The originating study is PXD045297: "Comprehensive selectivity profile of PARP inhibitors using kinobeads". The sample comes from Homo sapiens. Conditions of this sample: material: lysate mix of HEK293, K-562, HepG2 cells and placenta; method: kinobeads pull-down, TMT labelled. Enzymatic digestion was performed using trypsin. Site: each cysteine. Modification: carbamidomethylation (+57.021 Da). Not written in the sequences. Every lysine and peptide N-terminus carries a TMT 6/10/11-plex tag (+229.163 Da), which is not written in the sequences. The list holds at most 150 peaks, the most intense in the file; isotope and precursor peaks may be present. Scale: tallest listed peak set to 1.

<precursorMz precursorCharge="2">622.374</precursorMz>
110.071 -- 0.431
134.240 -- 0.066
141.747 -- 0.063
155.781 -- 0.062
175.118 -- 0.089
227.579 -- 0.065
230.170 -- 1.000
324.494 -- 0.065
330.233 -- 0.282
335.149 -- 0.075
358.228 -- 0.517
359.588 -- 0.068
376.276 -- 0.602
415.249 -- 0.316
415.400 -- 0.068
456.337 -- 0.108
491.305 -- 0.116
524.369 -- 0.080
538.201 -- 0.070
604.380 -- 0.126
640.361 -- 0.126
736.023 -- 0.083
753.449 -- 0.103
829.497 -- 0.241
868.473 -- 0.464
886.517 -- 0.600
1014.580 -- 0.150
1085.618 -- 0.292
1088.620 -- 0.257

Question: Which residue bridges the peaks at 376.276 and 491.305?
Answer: The gap amounts to 115.029; the matching residue is aspartate (D) at residue mass 115.027.

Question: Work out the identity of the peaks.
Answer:
  376.276 y1 +K
  491.305 y2 +D
  604.380 y3 +I
  829.497 y5 +PQ
  886.517 y6 +G
  358.228 b1 +Q
  415.249 b2 +G
  640.361 b4 +PQ
  753.449 b5 +I
  868.473 b6 +D
  330.233 a1
  230.170 tag ion

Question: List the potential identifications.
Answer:
1. QGPQIDK [very high, 98%]